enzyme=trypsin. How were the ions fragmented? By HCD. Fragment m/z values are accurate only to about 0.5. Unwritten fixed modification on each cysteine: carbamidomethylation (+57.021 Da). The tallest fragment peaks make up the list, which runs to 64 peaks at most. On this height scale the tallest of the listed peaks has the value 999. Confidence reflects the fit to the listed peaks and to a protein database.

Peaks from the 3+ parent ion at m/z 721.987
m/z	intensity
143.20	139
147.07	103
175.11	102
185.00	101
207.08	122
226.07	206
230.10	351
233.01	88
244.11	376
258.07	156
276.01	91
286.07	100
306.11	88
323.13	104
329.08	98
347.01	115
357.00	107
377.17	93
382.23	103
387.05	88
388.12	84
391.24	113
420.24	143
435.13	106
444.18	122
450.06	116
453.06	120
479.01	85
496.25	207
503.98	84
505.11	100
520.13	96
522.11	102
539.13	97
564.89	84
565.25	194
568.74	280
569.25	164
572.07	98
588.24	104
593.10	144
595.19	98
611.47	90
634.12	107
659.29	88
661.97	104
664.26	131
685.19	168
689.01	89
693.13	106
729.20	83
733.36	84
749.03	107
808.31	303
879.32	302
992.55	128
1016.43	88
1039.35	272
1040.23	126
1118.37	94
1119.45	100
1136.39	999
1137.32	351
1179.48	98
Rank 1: AASFFSASCVPCADQSSFPK, probability 99%
Molecular formula: C94H138N24O31S2; Calculated mass: 2162.9401 Da; Intensity explained: 46%; Bonds covered: 10 of 19; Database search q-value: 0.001; Precursor neutral mass: 2162.939 Da; Specificity: one end was not made by the enzyme
Annotation: y1 147.07 | y2 244.11 | y3 391.24 | y5 565.25 | y7 808.31 | y8 879.32 | y9 1039.35 | y9 2+ 520.13 | y10 1136.39 | y10 2+ 568.74 | b3 230.10 | b4 377.17 | y2-H2O 226.07 | y10-NH3 1119.45 | b7-H2O 664.26 | y9 M+1 1040.23 | y10 M+1 1137.32